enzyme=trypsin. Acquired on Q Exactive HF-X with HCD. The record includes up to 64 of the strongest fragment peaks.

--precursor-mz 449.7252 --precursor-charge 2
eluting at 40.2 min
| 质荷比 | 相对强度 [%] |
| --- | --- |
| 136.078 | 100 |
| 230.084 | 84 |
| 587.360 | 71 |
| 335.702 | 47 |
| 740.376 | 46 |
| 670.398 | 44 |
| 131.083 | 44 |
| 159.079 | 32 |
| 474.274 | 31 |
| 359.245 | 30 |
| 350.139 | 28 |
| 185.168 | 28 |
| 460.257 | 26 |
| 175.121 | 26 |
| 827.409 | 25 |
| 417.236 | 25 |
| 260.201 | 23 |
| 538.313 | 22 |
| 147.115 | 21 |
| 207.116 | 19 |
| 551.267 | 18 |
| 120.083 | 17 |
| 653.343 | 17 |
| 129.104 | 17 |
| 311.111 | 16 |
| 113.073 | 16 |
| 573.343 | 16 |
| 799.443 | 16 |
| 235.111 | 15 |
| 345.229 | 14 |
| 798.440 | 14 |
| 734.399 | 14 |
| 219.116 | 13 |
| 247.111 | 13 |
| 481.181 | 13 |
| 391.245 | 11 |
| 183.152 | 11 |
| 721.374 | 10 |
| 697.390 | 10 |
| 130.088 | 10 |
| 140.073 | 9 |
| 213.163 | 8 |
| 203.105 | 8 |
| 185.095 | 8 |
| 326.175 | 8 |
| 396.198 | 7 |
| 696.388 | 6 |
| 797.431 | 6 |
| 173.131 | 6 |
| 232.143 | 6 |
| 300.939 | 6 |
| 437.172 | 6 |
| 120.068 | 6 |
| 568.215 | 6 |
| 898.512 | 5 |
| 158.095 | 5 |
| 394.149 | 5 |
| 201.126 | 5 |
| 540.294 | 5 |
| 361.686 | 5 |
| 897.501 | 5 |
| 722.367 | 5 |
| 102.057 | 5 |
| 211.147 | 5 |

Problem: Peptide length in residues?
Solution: A total of 8 residues.

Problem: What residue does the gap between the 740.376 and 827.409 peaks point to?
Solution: The interval measures 87.033 and matches serine (S), residue mass 87.032.

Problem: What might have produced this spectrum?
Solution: ASSDFMIK
Probability correct: 90%
Not ruled out: none

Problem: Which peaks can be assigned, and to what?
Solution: [(120.083, "F immonium"), (129.104, "y1-H2O"), (130.088, "y1-NH3"), (131.083, "a2"), (147.115, "y1"), (159.079, "b2"), (260.201, "y2"), (350.139, "int. SDF"), (361.686, "y6-H2O++"), (391.245, "y3"), (394.149, "int. DFM"), (437.172, "int. SSDF"), (481.181, "int. SDFM"), (538.313, "y4"), (653.343, "y5"), (722.367, "y6-H2O"), (740.376, "y6"), (827.409, "y7")]
Likely interfering peptide: YM(+15.99)IDALR [z=2] - y1 175.121, b2 311.111, y3 359.245, y4 474.274, y5 587.360, y6 734.399